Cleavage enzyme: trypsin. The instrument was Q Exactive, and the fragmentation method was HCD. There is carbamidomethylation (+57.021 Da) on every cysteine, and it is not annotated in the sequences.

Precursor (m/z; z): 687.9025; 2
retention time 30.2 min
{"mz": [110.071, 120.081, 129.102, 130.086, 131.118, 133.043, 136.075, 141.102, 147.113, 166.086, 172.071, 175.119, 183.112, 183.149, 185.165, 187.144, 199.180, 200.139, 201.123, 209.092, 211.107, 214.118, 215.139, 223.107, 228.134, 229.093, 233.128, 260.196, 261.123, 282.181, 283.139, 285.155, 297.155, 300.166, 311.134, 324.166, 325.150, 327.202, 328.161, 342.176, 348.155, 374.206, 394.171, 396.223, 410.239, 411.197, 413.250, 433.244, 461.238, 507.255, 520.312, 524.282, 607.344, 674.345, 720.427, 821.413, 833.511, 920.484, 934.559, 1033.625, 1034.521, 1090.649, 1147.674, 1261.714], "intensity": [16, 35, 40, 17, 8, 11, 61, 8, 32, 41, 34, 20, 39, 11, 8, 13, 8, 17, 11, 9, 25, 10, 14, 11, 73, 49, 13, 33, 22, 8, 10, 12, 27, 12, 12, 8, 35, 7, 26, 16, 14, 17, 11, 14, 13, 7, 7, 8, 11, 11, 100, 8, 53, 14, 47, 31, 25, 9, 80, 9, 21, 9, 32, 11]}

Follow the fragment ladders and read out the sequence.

Precursor at m/z 687.9025 and 2+, hence neutral mass 1373.790 Da.

Stepping through the y ions from the C-terminus, beginning from water plus a proton (19.018):
y1 147.113: +128.095 = K
y2 260.196: +113.083 = L/I
y4 520.312: +260.116 = a gap that fits L/I + M(+15.99), or P + Y (order open)
y5 607.344: +87.032 = S
y6 720.427: +113.083 = L/I
y7 833.511: +113.084 = L/I
y8 934.559: +101.048 = T
y9 1033.625: +99.066 = V
y10 1090.649: +57.024 = G
y11 1147.674: +57.025 = G
y12 1261.714: +114.040 = N
Whole peptide (MH+) minus the last y ion: 113.08 = L/I

b series, N-terminal end first, starting from the mass of a proton (1.007):
b2 228.134: +227.127 = a gap that fits A + R, or L/I + N, or Q + V (order open)
b3 285.155: +57.021 = G
b4 342.176: +57.021 = G

These steps get as far as LNGGVTLLS[260.116 Da]LK, leaving the gaps open. Leu and Ile weigh the same, so both are written L.

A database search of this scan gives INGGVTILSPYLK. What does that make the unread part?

260.116 Da is PY, whose residues add up to 260.116.
Peptide mass: 1373.792 Da (calculated).

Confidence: almost certain, 99%
Ion assignments: y4 at 520.31, y8 at 934.56, b2 at 228.13, immonium Y at 136.08, y5 at 607.34, int NGG at 229.09, y6 at 720.43, y1-H2O at 129.10, int VT-H2O at 183.11, b4-NH3 at 325.15, int NG at 172.07, y2 at 260.20, y1 at 147.11, y11 at 1147.67, int NGGV at 328.16, y7 at 833.51, b2-NH3 at 211.11, int PY at 261.12, int PYL at 374.21, y1-NH3 at 130.09, a2 at 200.14, b4 at 342.18, int TI at 215.14, int SPY at 348.16, int TI-CO at 187.14, int PY-CO at 233.13, b3 at 285.16, int VT at 201.12, y12 at 1261.71, int LSPY at 461.24, int GGV at 214.12, y9 at 1033.63, y10 at 1090.65, b4-H2O at 324.17, b6-H2O at 524.28